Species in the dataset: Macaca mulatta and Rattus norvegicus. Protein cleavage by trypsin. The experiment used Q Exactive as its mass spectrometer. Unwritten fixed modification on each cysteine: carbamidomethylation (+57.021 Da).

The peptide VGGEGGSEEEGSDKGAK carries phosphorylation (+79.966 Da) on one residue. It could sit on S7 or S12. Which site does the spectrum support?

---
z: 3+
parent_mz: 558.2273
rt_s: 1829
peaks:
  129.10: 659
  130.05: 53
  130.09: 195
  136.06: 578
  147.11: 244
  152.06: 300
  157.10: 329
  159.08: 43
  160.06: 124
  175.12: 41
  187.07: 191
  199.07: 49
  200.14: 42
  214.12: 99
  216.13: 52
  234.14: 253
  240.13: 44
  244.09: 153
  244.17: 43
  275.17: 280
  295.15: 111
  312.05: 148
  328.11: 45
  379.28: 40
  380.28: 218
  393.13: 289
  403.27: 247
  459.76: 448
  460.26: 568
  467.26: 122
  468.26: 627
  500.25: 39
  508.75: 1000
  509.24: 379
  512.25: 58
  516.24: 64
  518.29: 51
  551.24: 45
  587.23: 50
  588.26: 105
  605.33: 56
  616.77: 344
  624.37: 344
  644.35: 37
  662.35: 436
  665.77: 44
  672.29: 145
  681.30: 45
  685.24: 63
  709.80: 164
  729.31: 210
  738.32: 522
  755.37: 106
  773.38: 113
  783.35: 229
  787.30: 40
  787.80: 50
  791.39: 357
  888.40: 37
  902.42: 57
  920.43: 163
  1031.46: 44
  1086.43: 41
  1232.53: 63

Looking at y7 at 662.35, y8 at 791.39 and y9 at 920.43, the match is with S7, not with S12. The modification is on S7: VGGEGGS(+79.97)EEEGSDKGAK.

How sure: confident, 99%
Explained peaks: a2 (129.10), y1-NH3 (130.09), y1 (147.11), b2 (157.10), y2-H2O (200.14), b3 (214.12), internal GGE (244.09), y3 (275.17), y4 (403.27), y10-H2O 2+ (516.24), y5 (518.29), y12-H3PO4 2+ (588.26), y6 (605.33), y13-H3PO4 2+ (616.77), y7 (662.35), y13 2+ (665.77), y14-H3PO4 2+ (681.30), y15-H3PO4 2+ (709.80), y16-H3PO4 2+ (738.32), y8-H2O (773.38), y16 2+ (787.30), y16 2+ isotope (787.80), y8 (791.39), y9-H2O (902.42), y9 (920.43), y10-H2O (1031.46), y13-H3PO4 (1232.53)